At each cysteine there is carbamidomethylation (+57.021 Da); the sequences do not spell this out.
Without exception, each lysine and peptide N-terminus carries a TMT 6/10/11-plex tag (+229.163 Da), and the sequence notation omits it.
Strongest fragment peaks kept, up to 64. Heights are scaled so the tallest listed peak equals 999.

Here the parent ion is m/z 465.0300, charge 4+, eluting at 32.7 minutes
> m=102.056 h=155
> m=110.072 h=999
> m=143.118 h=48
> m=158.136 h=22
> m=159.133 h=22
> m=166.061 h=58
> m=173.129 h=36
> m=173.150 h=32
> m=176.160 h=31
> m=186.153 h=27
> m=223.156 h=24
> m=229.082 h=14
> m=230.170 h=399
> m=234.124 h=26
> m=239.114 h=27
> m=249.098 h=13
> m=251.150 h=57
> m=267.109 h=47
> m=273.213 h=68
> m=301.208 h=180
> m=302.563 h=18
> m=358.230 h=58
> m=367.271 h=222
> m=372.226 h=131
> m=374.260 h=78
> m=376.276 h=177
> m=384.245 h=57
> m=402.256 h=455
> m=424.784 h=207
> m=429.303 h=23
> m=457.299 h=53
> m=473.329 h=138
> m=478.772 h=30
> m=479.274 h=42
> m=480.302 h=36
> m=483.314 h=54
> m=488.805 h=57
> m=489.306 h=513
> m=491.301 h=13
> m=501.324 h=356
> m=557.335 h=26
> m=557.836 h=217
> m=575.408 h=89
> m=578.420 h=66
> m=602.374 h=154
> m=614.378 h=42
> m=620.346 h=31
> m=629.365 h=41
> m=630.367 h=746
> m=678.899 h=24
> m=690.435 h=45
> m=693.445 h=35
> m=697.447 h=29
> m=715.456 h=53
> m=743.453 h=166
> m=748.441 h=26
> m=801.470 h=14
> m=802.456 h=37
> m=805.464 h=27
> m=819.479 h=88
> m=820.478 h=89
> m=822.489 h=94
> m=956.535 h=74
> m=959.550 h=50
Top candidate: ATVELHEDKK
Match probability: 90%
Mods: only the fixed ones | Calculated mass: 1856.0976 Da | Matched intensity: 80% | Protein's organism: Mus musculus | Measured neutral mass: 1856.091 Da
Annotation: 110.072 is imm(H), 630.367 is b4, 489.306 is y4(2+), 402.256 is b2, 230.170 is cleaved tag, 501.324 is b3, 367.271 is y2(2+), 557.836 is y5(2+), 424.784 is y3(2+), 301.208 is b1, 376.276 is y1, 743.453 is b5, 102.056 is imm(E), 602.374 is a4, 473.329 is a3, 372.226 is y5(3+), 374.260 is a2, 273.213 is a1, 384.245 is b2-18, 251.150 is int(LH), 483.314 is b3-18, 715.456 is a5, 267.109 is int(HE), 614.378 is y6(2+), 480.302 is y4-18(2+), 239.114 is int(HE-28), 678.899 is y7(2+), 223.156 is int(LH-28), 249.098 is int(HE-18)

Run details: Species sampled: Mus musculus. Sample details: material: skeletal muscle. The enzyme used for digestion was trypsin. Acquisition instrument: Q Exactive HF.